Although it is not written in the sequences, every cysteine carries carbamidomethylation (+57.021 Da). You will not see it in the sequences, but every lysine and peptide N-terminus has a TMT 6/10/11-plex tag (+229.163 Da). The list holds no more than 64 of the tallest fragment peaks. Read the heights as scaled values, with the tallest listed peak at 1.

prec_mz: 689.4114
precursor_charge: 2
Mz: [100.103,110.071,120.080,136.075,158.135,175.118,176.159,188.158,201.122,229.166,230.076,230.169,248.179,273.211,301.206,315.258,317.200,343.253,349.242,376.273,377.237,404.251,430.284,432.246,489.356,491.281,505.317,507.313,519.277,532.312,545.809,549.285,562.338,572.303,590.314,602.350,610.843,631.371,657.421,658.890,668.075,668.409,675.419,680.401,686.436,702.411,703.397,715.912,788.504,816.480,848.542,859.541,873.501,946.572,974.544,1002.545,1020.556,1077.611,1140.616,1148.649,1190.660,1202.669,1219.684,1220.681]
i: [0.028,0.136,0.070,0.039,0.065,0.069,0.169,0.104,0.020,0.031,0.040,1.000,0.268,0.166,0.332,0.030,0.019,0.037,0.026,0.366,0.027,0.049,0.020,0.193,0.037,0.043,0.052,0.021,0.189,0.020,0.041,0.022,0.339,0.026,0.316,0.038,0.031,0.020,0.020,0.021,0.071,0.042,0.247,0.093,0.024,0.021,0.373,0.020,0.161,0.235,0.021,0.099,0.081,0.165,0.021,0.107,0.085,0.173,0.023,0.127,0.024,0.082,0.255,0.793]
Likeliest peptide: AMSALLGEK
How sure: 0.99
Theoretical neutral mass: 1376.8103 Da | Bond coverage: 8 of 8 | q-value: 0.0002 | Protein: Failed axon connections homolog (NEMVEDRAFT_v1g98829, A7RZI7) | Position in protein: 165-173 | Species: Nematostella vectensis | Measured neutral mass: 1376.808 Da | Residues whose order the peaks leave open: none
Annotated peaks: 376.27 (y1) | 505.32 (y2) | 562.34 (y3) | 675.42 (y4) | 788.50 (y5) | 859.54 (y6) | 946.57 (y7) | 1077.61 (y8) | 301.21 (b1) | 432.25 (b2) | 519.28 (b3) | 590.31 (b4) | 703.40 (b5) | 816.48 (b6) | 873.50 (b7) | 1002.55 (b8) | 572.30 (b4-H2O) | 273.21 (a1) | 404.25 (a2) | 491.28 (a3) | 974.54 (a8) | 680.40 (parent-H2O++) | 230.17 (intact tag)

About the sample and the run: Sample origin: Nematostella vectensis. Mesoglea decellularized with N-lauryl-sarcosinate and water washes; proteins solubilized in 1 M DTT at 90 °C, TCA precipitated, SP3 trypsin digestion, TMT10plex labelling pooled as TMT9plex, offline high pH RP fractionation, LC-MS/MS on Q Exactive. The sample: material: decellularized mesoglea (extracellular matrix). Digestion enzyme: trypsin. Instrument of acquisition: Q Exactive.